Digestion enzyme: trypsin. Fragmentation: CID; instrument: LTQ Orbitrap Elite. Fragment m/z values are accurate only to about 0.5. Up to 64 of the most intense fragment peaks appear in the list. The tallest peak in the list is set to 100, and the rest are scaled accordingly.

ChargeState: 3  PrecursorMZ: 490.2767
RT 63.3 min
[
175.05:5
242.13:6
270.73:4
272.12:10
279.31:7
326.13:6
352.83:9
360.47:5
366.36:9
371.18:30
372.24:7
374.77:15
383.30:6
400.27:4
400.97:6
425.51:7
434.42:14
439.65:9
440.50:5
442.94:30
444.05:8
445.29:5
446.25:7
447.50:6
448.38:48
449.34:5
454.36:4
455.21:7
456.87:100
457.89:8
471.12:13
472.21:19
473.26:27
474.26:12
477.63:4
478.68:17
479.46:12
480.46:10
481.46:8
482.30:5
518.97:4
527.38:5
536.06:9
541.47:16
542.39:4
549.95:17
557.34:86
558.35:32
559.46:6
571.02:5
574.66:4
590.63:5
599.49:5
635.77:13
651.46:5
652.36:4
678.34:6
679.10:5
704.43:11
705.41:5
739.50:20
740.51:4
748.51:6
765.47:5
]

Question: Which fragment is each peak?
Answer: {"y1 +R": 175.05, "y2 +P": 272.12, "y3 +V": 371.18, "y4 +W": 557.34, "y5 +F": 704.43, "y5 2+": 352.83, "y11 2+": 678.34, "b6": 651.46, "b7 +N": 765.47, "b7 2+": 383.30, "b8 2+ +F": 456.87, "b9 2+ +W": 549.95, "b10 2+ +V": 599.49, "y3 isotope": 372.24, "y4 isotope": 558.35, "y5 isotope": 705.41}

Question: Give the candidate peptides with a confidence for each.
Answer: LGRLPNNFWVPR
Certainty: 99%